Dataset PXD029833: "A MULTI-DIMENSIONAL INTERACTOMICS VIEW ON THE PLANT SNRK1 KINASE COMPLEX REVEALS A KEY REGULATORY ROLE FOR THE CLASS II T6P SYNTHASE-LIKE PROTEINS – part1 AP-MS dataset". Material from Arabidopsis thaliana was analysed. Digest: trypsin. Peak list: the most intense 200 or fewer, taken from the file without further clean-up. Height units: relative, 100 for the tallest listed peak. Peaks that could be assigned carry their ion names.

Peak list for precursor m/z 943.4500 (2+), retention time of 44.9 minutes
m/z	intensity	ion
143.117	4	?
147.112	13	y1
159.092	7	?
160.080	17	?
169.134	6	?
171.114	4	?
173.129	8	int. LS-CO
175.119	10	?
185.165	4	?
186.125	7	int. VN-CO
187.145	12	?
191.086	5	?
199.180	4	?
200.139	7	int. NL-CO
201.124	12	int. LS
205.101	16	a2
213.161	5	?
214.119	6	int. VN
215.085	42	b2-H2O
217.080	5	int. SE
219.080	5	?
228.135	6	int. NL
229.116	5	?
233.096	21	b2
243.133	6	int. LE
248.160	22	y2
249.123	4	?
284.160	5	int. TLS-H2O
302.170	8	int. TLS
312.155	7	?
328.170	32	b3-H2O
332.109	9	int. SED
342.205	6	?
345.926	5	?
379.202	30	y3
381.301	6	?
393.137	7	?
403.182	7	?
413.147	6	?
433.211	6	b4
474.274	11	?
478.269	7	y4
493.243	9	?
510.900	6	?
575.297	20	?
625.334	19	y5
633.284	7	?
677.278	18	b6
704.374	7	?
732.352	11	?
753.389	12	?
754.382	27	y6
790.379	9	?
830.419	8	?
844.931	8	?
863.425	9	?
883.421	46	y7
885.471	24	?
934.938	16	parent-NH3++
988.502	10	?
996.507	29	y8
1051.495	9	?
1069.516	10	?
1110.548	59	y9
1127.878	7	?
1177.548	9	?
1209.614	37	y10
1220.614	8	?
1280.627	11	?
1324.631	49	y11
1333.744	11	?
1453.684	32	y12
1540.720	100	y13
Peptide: MTLSEDVNLEEFVMTK - 99%
Modifications: none
Elemental formula: C81H132N18O29S2
Intensity explained: 66%
Bonds covered: 14 of 15
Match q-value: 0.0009
Precursor neutral mass: 1884.885 Da
Order not fixed by the main ion series: M1-T2